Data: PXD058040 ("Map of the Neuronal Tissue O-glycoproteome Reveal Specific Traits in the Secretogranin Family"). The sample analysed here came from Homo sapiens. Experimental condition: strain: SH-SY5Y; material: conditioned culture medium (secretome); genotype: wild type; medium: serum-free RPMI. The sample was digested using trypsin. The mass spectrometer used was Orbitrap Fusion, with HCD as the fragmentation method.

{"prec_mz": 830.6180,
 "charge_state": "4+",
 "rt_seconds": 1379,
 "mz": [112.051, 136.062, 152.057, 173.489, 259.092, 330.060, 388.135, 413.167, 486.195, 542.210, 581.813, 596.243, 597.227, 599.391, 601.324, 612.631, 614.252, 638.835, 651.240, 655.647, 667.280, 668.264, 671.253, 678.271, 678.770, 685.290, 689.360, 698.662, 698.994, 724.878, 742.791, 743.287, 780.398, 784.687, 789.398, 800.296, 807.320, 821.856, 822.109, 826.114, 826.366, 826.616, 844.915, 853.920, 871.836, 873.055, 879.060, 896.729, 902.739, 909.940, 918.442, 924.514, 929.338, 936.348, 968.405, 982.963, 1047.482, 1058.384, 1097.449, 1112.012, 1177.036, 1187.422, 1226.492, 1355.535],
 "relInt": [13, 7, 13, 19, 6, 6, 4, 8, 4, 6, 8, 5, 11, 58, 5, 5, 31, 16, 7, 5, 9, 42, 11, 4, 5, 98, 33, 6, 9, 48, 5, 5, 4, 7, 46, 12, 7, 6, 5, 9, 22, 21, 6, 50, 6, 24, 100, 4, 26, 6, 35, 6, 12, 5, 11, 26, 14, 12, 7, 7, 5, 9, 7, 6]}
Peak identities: [(259.092, "internal EE"), (388.135, "internal EEE"), (413.167, "internal PGEE"), (486.195, "b5"), (542.210, "internal PGEEE"), (581.813, "y11^2"), (596.243, "b6-H2O"), (597.227, "b6-NH3"), (612.631, "y17^3"), (614.252, "b6"), (638.835, "y12^2"), (655.647, "y18^3"), (667.280, "b7-H2O"), (668.264, "b7-NH3"), (671.253, "internal PGEEEE"), (685.290, "b7"), (689.360, "y13^2"), (698.662, "y19^3"), (698.994, "y19^3 M+1"), (724.878, "y14^2"), (780.398, "y15-H2O^2"), (784.687, "y21^3"), (789.398, "y15^2"), (826.114, "prec-H2O^4"), (826.366, "prec-NH3^4"), (826.616, "prec-NH3^4 M+1"), (844.915, "y16-H2O^2"), (853.920, "y16^2"), (879.060, "y24^3"), (902.739, "y25^3"), (918.442, "y17^2"), (924.514, "y9"), (968.405, "b10"), (982.963, "y18^2"), (1047.482, "y19^2"), (1097.449, "b11"), (1112.012, "y20^2"), (1226.492, "b12"), (1355.535, "b13")]
Putative IDs: {"AEGNNQAPGEEEEEEEEATNTHPPASLPSQK": "firm, 99%"}
Mods: none; Chemical formula: C135H207N39O59; Calculated mass: 3318.4396 Da; Precursor error: +1.0 ppm; Matched intensity: 75%; Backbone bonds with an ion: 15 of 30; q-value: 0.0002; From protein: Chromogranin-A (CHGA, P10645); Residues: 163-193